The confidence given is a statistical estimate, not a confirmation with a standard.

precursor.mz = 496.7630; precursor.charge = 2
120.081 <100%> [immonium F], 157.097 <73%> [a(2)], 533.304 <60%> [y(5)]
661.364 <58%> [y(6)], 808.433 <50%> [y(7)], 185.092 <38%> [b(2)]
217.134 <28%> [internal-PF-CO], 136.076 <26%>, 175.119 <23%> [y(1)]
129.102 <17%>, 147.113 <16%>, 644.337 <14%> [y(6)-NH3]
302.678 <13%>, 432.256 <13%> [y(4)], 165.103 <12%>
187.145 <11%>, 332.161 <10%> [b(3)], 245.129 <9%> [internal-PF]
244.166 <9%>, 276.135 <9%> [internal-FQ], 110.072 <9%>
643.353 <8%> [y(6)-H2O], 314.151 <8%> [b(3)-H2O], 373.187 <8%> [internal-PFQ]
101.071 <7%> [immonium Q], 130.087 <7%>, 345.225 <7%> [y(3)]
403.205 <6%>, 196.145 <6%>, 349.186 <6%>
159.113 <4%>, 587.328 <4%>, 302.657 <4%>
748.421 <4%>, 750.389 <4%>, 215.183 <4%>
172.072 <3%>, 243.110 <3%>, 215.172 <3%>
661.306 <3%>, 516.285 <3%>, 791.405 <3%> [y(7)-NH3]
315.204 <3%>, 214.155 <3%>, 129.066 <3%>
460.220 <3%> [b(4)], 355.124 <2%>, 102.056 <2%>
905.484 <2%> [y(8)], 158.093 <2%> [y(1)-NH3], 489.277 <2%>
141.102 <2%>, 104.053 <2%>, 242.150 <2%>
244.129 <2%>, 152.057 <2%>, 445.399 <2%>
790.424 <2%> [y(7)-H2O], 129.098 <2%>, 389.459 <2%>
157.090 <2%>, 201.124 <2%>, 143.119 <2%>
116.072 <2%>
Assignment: SPFQTSGIR [high]
Formula: C43H69N13O14 | Monoisotopic mass: 991.5087 Da | Mass error: +2.8 ppm | Bonds covered: 7 of 8 | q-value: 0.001 | Neutral mass: 991.511 Da | Stretches of unproven order: G7-I8

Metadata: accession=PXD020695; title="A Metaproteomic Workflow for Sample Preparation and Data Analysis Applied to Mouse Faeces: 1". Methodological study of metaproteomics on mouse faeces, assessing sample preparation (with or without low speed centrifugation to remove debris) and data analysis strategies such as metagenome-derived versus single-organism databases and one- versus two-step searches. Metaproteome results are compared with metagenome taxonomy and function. Sample conditions: organism: mouse gut metagenome; material: faeces. Enzyme: trypsin. The measurements used Q Exactive HF as the mass spectrometer and HCD for fragmentation.